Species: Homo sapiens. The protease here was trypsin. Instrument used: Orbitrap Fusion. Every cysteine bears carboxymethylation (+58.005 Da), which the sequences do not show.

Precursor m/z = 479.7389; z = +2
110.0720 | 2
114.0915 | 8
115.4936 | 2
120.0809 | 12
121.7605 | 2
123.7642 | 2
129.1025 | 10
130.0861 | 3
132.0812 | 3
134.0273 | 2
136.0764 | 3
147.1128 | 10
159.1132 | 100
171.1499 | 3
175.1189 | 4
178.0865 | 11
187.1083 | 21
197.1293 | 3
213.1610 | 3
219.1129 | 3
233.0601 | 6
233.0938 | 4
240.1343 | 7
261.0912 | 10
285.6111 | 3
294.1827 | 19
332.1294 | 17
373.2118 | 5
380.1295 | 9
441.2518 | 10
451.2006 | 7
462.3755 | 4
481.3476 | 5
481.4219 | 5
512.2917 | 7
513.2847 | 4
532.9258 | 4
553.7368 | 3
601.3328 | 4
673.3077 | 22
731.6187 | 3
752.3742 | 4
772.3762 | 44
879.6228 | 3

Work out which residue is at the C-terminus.
K, that is, lysine.

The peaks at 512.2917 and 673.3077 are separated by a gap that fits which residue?
Gap: 161.0160 | Match: cysteine (C) with carboxymethylation | Residue mass: 161.0147

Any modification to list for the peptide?
No reportable modification.

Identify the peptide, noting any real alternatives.
SVVCAFFK
P(correct): 99%
Other contenders: none in contention

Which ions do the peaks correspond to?
F immonium 120.0809, y1-H2O 129.1025, y1-NH3 130.0861, y1 147.1128, a2 159.1132, b2 187.1083, int AF 219.1129, int CA 233.0601, int VC 261.0912, y2 294.1827, int VCA 332.1294, int CAF 380.1295, y3 441.2518, y4 512.2917, y5 673.3077, y6 772.3762

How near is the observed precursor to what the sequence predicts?
The error is +0.3 ppm, given a calculated m/z of 479.7388.